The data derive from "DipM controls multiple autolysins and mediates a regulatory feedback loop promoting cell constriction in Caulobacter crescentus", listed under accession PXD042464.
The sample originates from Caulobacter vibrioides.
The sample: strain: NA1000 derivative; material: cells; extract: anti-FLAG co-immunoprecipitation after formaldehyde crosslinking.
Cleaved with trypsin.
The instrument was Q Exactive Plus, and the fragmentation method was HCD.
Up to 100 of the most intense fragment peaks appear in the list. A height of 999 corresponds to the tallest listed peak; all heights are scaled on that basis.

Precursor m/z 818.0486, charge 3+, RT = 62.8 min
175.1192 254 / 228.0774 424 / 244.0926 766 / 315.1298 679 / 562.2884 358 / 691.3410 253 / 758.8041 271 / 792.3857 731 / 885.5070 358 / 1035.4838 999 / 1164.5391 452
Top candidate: DQAAATPVYEEIEGWTESTAGAR
Certainty: 0.90
Other possibilities: none
Mods: none
Monoisotopic mass: 2451.1190 Da
Precursor mass error: +2.0 ppm
Share of listed intensity explained: 81%
Cleavages seen: 8 of 22
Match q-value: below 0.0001
From protein: Adenylosuccinate synthetase (purA, B8H3C9)
Organism: Caulobacter vibrioides
Precursor neutral mass: 2451.124 Da
Order not shown by the fragments: D1-Q2, A4-I12, G14-W15, S18-A22
Peak identities: y10+ 1035.4838 | b2+ 244.0926 | y8+ 792.3857 | b3+ 315.1298 | y11+ 1164.5391 | y6+ 562.2884 | y1+ 175.1192 | y7+ 691.3410